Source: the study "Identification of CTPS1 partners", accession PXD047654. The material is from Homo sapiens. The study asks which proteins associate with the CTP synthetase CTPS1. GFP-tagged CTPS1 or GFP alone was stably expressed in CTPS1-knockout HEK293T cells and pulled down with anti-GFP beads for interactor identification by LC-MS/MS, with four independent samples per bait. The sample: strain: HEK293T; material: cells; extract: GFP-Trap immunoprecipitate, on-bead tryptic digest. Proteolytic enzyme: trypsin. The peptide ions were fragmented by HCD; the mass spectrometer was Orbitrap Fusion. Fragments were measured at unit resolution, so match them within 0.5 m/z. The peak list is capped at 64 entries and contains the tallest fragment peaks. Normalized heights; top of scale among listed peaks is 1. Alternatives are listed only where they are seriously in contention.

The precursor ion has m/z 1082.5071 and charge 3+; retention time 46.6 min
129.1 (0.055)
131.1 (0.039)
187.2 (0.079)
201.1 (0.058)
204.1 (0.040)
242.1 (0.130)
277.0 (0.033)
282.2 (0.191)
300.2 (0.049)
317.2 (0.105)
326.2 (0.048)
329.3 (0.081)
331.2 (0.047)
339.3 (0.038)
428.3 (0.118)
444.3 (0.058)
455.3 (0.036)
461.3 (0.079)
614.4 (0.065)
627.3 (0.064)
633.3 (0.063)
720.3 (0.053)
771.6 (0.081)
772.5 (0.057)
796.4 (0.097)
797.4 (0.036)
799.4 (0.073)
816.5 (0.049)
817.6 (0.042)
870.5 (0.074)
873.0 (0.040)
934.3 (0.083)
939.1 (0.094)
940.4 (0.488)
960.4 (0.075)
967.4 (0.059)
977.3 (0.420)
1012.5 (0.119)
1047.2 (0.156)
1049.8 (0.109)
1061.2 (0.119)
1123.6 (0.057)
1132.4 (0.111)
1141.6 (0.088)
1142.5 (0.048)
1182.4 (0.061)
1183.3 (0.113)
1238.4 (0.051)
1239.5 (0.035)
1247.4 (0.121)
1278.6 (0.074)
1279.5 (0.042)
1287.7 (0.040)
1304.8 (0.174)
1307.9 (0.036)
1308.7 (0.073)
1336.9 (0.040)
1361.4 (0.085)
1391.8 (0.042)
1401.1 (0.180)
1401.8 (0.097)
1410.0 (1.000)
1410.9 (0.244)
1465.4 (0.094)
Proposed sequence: VSIQPLDETAVTDKENNLHESEYGDQEGK
Reliability: high
Close rivals: none close
Modifications: none
Formula: C136H213N37O55
Calculated monoisotopic mass: 3244.5008 Da
Precursor mass error: -0.4 ppm
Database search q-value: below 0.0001
Protein match: Exonuclease 1 (EXO1, Q9UQ84)
Location: 520-548
Organism: Homo sapiens
Order not shown by the fragments: S2-I3, A10-V11, T12-D13, K14-N17, S21-E22, G24-D25, Q26-E27, G28-K29
Fragment annotation: 204.1 is y2 | 461.3 is y4 | 633.3 is y6 | 317.2 is y6++ | 796.4 is y7 | 1012.5 is y9 | 1141.6 is y10 | 1278.6 is y11 | 1391.8 is y12 | 939.1 is y16++ | 1047.2 is y18++ | 1132.4 is y20++ | 1182.4 is y21++ | 1247.4 is y22++ | 1304.8 is y23++ | 1361.4 is y24++ | 1410.0 is y25++ | 940.4 is y25+++ | 1049.8 is y28+++ | 300.2 is b3 | 428.3 is b4 | 129.1 is y1-H2O | 444.3 is y4-NH3 | 934.3 is y25-H2O+++ | 282.2 is b3-H2O | 1401.1 is y25-H2O++ or y25-NH3++ | 797.4 is y7 13C | 1142.5 is y10 13C | 1279.5 is y11 13C